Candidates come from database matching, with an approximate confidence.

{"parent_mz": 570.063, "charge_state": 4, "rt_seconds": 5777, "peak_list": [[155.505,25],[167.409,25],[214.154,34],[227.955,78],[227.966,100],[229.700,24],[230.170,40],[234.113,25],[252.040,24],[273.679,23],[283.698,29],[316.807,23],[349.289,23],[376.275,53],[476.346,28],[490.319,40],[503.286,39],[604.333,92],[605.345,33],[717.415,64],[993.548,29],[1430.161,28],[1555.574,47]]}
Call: [TMT6plex]-AMATIMQIITSPNADNK[TMT6plex]
Probability correct: 90%
Calculated mass: 2276.2274 Da; Share of listed intensity explained: 39%; Cleavages seen: 6 of 16; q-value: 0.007; Protein: GH01576p (msk, Q86NK4); Protein positions: 413-429; Neutral mass: 2276.223 Da
Annotation: 376.275 is y1, 490.319 is y2, 605.345 is y3, 503.286 is b3, 604.333 is b4, 717.415 is b5, 230.170 is whole tag

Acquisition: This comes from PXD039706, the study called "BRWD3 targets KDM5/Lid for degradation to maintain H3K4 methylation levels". The material is from Drosophila melanogaster. The sample: material: embryos; time: 18-24 h after egg laying; extract: anti-HA immunoprecipitation; mixed conditions: BRWD3-HA IP and Oregon-R control IP, 3 replicates each. The peptides come from proteins digested with trypsin. Which instrument and fragmentation? Orbitrap Fusion and HCD.